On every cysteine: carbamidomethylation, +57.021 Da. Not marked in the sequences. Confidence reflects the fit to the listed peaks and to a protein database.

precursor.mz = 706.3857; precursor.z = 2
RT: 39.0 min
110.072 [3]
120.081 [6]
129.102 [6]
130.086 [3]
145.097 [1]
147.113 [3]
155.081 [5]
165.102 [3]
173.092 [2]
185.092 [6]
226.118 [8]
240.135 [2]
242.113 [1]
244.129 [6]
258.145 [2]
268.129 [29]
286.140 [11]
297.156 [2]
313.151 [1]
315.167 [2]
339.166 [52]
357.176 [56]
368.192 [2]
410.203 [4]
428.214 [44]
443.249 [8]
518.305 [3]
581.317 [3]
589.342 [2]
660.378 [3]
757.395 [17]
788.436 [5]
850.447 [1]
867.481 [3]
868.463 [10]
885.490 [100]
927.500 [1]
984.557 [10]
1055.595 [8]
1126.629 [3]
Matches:
  (+42.01)-AATAAVPGAAAGRASK - 99%
Species: Mus musculus
Fragment matches: 129.102 (y1-H2O), 130.086 (y1-NH3), 145.097 (int AT-CO), 147.113 (y1), 155.081 (int PG), 173.092 (int AT), 185.092 (b2), 226.118 (int PGA), 244.129 (int ATA), 258.145 (a3), 268.129 (b3-H2O), 286.140 (b3), 297.156 (int PGAA), 315.167 (int ATAA), 339.166 (b4-H2O), 357.176 (b4), 368.192 (int PGAAA), 410.203 (b5-H2O), 428.214 (b5), 443.249 (y10++), 518.305 (y5), 589.342 (y6), 660.378 (y7), 788.436 (y9), 867.481 (y10-H2O), 868.463 (y10-NH3), 885.490 (y10), 984.557 (y11), 1055.595 (y12), 1126.629 (y13)

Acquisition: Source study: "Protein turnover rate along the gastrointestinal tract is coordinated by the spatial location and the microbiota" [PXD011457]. This one is from Mus musculus. Recorded for this sample: fraction: SAX fraction pH 11. The digestion used trypsin. Frag. method: HCD.